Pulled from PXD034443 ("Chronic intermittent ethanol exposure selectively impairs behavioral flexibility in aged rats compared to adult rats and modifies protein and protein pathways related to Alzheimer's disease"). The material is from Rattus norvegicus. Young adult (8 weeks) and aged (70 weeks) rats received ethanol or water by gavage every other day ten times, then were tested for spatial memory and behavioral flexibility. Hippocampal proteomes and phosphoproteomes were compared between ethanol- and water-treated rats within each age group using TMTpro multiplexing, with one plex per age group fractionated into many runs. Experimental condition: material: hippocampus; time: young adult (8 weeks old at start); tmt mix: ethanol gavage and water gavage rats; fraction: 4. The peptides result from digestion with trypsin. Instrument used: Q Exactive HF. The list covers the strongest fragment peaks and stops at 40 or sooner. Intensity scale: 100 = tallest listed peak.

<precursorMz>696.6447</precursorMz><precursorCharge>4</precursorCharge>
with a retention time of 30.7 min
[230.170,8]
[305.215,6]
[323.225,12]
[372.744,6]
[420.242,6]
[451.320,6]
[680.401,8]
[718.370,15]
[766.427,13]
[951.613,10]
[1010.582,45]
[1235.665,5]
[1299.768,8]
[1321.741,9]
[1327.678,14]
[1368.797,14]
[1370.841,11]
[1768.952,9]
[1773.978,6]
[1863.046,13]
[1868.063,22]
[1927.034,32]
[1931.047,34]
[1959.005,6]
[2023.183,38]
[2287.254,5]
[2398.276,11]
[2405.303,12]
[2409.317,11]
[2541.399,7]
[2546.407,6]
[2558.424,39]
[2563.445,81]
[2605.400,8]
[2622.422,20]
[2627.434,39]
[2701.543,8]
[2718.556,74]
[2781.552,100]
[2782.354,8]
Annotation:
| m/z | ion |
|---|---|
| 451.32 | y1+ |
| 372.74 | y3++ |
| 1010.58 | y5+ |
| 420.24 | b1+ |
| 951.61 | b3+ |
| 1299.77 | b6+ |
| 1773.98 | b10+ |
| 1768.95 | y12-CH4SO+ |
| 305.22 | cleaved tag |
Matches:
  (+304.21)-DVK(+304.21)PHNVM(+15.99)IDHEHRK(+304.21) [0.90]
Modifications: a TMTpro tag on the N-terminus, a TMTpro tag on K3, oxidation on M8 and a TMTpro tag on K15 | Calculated monoisotopic mass: 2782.5482 Da | Precursor error: +0.5 ppm | Bond coverage: 6 of 14 | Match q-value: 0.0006 | Measured neutral mass: 2782.550 Da | Order not fixed by the main ion series: V2-K3, P4-N6, V7-D10, H11-E12, H13-R14